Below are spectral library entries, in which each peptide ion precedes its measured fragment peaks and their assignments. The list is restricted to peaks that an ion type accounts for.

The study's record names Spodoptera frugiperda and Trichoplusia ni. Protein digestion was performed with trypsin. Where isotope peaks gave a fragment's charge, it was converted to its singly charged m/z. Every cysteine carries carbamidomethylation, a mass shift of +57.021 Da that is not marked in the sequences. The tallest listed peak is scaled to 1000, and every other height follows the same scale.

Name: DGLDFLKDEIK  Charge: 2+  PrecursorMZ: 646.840
(120.081,1000) "imm. F"
(129.103,189) "y_1-H2O"
(130.087,156) "y_1-NH3"
(147.113,378) "y_1"
(258.145,150) "a_3"
(260.197,189) "y_2"
(286.139,148) "b_3"
(389.240,334) "y_3"
(401.167,158) "b_4"
(486.257,78) "y_4-H2O"
(504.272,234) "y_4"
(548.237,71) "b_5"
(632.363,214) "y_5"
(745.446,222) "y_6"
(892.516,241) "y_7"
(904.448,170) "b_8"
(1007.539,505) "y_8"
(1033.485,362) "b_9"
(1177.650,208) "y_10"
(1292.675,880) "prec"
Confidence: 99%

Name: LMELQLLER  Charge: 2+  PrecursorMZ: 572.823
(175.118,100) "y_1"
(217.137,453) "a_2"
(245.132,191) "b_2"
(374.174,58) "b_3"
(530.328,159) "y_4"
(658.384,253) "y_5"
(771.469,377) "y_6"
(900.520,1000) "y_7"
(1031.552,202) "y_8"
Confidence: 99%

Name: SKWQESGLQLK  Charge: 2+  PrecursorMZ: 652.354
(129.102,685) "y_1-H2O"
(130.087,24) "y_1-NH3"
(147.113,102) "y_1"
(159.092,134) "imm. W"
(198.124,41) "b_2-H2O"
(199.107,27) "b_2-NH3"
(216.135,365) "b_2"
(260.197,98) "y_2"
(315.146,39) "int WQ"
(371.232,44) "y_3-NH3"
(402.213,212) "b_3"
(558.364,50) "y_5"
(608.838,50) "y_10(2+)"
(645.397,274) "y_6"
(756.419,36) "y_7-H2O"
(774.436,452) "y_7"
(884.485,33) "y_8-H2O"
(885.472,294) "y_8-NH3"
(902.494,417) "y_8"
(1044.507,83) "b_9"
(1071.549,46) "y_9-NH3"
(1088.575,1000) "y_9"
Confidence: 99%